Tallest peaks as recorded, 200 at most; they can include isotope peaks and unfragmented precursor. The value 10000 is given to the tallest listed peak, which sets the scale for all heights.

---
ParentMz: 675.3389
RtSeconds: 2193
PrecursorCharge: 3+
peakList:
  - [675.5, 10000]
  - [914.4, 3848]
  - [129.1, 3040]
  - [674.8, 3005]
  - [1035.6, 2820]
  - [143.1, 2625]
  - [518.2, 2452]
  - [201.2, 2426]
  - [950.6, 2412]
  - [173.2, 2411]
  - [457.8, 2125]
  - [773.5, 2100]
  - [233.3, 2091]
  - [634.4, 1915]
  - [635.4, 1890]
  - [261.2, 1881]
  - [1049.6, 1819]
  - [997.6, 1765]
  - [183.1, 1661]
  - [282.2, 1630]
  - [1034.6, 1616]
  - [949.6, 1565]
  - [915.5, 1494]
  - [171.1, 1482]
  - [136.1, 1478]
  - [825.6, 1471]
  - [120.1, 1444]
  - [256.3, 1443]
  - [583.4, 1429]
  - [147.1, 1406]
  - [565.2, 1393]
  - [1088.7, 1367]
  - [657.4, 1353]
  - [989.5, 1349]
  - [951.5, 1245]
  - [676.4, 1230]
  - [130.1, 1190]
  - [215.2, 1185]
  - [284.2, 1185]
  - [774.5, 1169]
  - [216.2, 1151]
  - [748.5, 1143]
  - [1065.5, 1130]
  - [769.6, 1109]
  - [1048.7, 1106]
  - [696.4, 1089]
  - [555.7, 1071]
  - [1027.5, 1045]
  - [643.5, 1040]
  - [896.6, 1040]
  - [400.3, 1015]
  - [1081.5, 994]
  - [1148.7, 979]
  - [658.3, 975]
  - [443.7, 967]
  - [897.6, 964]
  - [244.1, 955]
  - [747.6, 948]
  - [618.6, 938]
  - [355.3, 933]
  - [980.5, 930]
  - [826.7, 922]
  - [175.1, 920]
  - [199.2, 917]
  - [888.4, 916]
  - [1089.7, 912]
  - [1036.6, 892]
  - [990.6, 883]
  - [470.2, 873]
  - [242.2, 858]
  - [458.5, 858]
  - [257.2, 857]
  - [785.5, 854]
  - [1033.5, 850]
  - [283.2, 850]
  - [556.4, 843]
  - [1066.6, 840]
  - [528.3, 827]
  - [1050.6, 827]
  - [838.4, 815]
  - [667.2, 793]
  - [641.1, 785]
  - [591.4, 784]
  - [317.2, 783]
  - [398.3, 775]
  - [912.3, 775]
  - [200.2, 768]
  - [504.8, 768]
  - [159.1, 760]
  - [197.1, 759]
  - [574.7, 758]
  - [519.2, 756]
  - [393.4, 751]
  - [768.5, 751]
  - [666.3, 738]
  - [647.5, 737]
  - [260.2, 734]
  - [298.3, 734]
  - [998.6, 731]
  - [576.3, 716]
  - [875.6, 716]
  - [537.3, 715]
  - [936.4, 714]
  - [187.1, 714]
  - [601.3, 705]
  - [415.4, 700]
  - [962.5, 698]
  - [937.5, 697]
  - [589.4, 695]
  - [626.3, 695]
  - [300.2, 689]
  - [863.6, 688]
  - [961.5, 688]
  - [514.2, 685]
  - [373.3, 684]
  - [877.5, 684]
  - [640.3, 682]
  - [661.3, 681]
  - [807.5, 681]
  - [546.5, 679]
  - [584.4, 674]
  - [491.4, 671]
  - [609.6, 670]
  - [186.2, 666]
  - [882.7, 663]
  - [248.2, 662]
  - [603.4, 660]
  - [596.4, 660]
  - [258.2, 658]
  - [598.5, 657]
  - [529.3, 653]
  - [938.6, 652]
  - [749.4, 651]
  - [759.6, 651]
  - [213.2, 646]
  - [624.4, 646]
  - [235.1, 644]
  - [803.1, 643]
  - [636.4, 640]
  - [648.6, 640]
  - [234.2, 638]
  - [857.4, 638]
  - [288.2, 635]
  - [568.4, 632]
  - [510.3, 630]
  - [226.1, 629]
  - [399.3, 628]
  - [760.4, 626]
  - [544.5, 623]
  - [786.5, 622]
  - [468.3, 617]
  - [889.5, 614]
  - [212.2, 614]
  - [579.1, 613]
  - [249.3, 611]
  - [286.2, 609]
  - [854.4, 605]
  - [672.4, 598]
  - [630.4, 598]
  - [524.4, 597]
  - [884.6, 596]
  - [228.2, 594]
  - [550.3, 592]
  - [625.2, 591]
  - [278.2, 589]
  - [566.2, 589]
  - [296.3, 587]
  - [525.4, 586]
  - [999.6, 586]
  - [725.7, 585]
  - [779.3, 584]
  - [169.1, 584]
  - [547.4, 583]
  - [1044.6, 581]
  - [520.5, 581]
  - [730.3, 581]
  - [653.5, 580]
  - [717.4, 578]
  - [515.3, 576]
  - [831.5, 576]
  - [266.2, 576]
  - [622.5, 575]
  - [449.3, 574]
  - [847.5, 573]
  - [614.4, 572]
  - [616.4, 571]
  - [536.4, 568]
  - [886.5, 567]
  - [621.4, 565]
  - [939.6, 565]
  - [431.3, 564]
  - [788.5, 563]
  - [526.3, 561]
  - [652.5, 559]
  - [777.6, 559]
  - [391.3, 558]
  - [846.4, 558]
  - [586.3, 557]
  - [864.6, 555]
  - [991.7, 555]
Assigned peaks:
129.1	y1-H2O
147.1	y1
284.2	y2
355.3	y3
457.8	b7²⁺
470.2	y4
565.2	b9²⁺
583.4	y5
584.4	y5 iso1
696.4	y6
785.5	b6
825.6	y7
826.7	y7 iso1
896.6	y8
914.4	b7
915.5	b7 iso1
997.6	y9
998.6	y9 iso1
1027.5	b8
Plausible peptides:
  AQERE(cam)NEITAELLDAHK, probability 25%
  AQE(cam)RENEITAELLDAHK, probability 25%
  (cam)-AQERENEITAELLDAHK, probability 20%
  something else, probability 30%

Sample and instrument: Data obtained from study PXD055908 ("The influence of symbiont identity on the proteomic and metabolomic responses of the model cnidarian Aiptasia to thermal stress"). This one is from Exaiptasia diaphana. Experimental condition: material: host tissue fraction (symbionts removed). The proteins underwent trypsin digestion. Setup: Orbitrap Fusion Lumos, HCD. Low-resolution MS/MS; allow 0.5 m/z on fragment masses.